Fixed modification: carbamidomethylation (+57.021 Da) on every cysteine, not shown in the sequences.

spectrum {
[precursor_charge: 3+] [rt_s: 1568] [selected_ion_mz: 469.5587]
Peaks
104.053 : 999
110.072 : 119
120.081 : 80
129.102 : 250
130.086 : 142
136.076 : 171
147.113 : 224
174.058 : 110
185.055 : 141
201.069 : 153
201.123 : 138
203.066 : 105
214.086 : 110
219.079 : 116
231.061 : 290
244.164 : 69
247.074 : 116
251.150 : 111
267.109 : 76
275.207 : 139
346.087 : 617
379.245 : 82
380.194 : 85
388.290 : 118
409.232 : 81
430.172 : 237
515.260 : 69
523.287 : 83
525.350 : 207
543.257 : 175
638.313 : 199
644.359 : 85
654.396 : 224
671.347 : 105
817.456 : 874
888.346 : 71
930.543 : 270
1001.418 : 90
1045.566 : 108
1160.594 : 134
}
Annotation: 104.053 is immonium M, 817.456 is y6, 346.087 is internal-DDD, 231.061 is internal-DD, 930.543 is y7, 129.102 is y1-H2O, 430.172 is internal-YEH, 147.113 is y1, 654.396 is y5, 525.350 is y4, 638.313 is y10^2+, 543.257 is internal-IYEH, 136.076 is immonium Y, 130.086 is y1-NH3, 275.207 is y2, 1160.594 is y9, 110.072 is immonium H, 388.290 is y3, 219.079 is a2, 247.074 is b2, 251.150 is internal-HL, 1045.566 is y8, 203.066 is internal-DD-CO, 380.194 is internal-EHL, 523.287 is y8^2+, 379.245 is internal-HLK, 409.232 is y6^2+, 267.109 is internal-EH
Likeliest peptide: MDDDIYEHLKK
Conf.: confident, 99%
PTMs: none; Monoisotopic mass: 1405.6548 Da; Explained intensity: 84%; Bonds covered: 10 of 10; From protein: Protein PBDC1 homolog (SMACR_08614, A0A8S8ZHK7); Neutral mass: 1405.654 Da; Residues whose order the peaks leave open: none

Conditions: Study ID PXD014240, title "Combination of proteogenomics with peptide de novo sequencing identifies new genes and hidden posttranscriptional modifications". Sample origin: Sordaria macrospora. Sample conditions: strain: R19027 (wild type); genotype: wild type; genome: PRJNA391581; material: mycelium; time: 7 days; medium: BMM liquid medium; method: trypsin digestion, pH 8. The proteins were cleaved with trypsin.